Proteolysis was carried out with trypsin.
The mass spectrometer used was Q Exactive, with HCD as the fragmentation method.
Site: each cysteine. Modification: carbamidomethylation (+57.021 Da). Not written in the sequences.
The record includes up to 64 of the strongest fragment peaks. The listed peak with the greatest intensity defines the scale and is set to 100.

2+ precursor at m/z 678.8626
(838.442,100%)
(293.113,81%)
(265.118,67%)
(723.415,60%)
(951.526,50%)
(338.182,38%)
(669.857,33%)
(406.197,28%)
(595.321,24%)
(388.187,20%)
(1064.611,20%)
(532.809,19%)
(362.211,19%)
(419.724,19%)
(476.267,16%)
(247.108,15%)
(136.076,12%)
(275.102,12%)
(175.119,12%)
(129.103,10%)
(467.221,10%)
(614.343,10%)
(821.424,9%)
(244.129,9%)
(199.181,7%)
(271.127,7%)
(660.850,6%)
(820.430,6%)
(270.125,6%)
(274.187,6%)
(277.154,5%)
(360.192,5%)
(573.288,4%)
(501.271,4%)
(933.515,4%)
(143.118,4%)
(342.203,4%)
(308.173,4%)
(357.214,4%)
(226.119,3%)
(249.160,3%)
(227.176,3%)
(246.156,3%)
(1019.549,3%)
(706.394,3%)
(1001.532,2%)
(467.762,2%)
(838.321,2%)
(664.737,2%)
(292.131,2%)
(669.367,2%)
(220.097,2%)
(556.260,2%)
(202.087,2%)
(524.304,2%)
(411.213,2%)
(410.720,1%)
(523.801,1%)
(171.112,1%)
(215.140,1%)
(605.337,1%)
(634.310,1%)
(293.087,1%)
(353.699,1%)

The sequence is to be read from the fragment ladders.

For the precursor at m/z 678.8626 in charge state 2+, the neutral mass is 1355.711 Da.

y series, reading in from the C-terminus, initial value water plus a proton (19.018):
y1 175.119: +156.101 = R
y2 338.182: +163.063 = Y
y3 467.221: +129.039 = E
y4 595.321: +128.100 = K
y5 723.415: +128.094 = K
y6 838.442: +115.027 = D
y7 951.526: +113.084 = L/I
y8 1064.611: +113.085 = L/I
Gap between the last y ion and the whole peptide (MH+): 292.11 = tentatively E + Y, order unknown

b series read N-terminus first; origin at a proton (1.007):
b2 293.113: +292.106 = tentatively E + Y, order unknown
b3 406.197: +113.084 = L/I
b5 634.310: +228.113 = tentatively D + L/I, or E + V, or M + P, order unknown
b? 1019.549: +385.239 = a stretch of undetermined residues
Gap between the last b ion and the whole peptide (MH+, less water): 319.16 = tentatively R + Y, order unknown

Sequence with mass gaps: {292.106}LLDKKEYR. L is written for L/I.

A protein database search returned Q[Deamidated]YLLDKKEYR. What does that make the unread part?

292.106: Q[Deamidated]Y, 292.106 by calculation
Whole peptide: calculated 1355.709 Da, measured 1355.711.

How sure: high, 99%
Annotation: 136.076 Y immonium, 175.119 y1+, 199.181 internal-LL-CO, 227.176 internal-LL, 244.129 internal-DK, 249.160 internal-YL-CO, 265.118 a2+, 275.102 b2-H2O+, 277.154 internal-YL, 293.113 b2+, 338.182 y2+, 342.203 internal-LLD, 353.699 y5-NH3++, 357.214 internal-LDK, 362.211 y5++, 388.187 b3-H2O+, 406.197 b3+, 410.720 y6-H2O++, 411.213 y6-NH3++, 419.724 y6++, 467.221 y3+, 476.267 y7++, 501.271 b4-H2O+, 523.801 y8-H2O++, 524.304 y8-H2O++ iso1, 532.809 y8++, 595.321 y4+, 605.337 y9-H2O++, 614.343 y9++, 634.310 b5+, 669.857 p-H2O++, 706.394 y5-NH3+, 723.415 y5+, 820.430 y6-H2O+, 838.442 y6+, 933.515 y7-H2O+, 951.526 y7+, 1001.532 b8-H2O+, 1019.549 b8+, 1064.611 y8+